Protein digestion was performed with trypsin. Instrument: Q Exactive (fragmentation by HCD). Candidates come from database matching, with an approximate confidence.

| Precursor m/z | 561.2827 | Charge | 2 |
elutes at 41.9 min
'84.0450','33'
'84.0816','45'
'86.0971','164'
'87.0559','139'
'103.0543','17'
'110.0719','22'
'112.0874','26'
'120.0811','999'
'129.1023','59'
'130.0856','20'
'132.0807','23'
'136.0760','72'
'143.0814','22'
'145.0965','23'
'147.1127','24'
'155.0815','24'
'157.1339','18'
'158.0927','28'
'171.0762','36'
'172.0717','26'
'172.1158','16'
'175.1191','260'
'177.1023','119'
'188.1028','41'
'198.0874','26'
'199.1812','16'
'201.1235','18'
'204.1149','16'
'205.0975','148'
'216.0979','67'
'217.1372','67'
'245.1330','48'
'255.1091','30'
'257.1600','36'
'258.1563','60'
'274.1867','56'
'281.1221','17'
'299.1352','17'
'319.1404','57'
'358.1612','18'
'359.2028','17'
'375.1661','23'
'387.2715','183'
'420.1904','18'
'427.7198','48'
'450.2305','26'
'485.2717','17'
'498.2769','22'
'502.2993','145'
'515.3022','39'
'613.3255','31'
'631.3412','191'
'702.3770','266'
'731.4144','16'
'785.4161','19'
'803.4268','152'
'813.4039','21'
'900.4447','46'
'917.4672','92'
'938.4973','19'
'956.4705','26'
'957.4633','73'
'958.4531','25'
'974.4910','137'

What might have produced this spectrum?
FGNTAEDLVR 0.99

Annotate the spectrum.
Imm-E-18 = 84.0450 | Imm-L/I = 86.0971 | Imm-N = 87.0559 | Imm-R-17 = 112.0874 | Imm-F = 120.0811 | y1-17 = 158.0927 | internal-GN = 172.0717 | y1 = 175.1191 | a2 = 177.1023 | internal-NT-28 = 188.1028 | internal-NT-18 = 198.0874 | b2 = 205.0975 | internal-NT = 216.0979 | y2-17 = 257.1600 | y2 = 274.1867 | b3 = 319.1404 | internal-EDL = 358.1612 | y3 = 387.2715 | b4 = 420.1904 | y8-18(2+) = 450.2305 | y4-17 = 485.2717 | y4 = 502.2993 | y5-18 = 613.3255 | y5 = 631.3412 | y6 = 702.3770 | y7-18 = 785.4161 | y7 = 803.4268 | y8-17 = 900.4447 | y8 = 917.4672 | y9-17 = 957.4633 | y9 = 974.4910

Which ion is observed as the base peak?
At m/z 120.0811 the ion is Imm-F, which denotes the immonium ion of phenylalanine.

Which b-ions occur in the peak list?
b2, b3 and b4.

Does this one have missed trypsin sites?
It has none.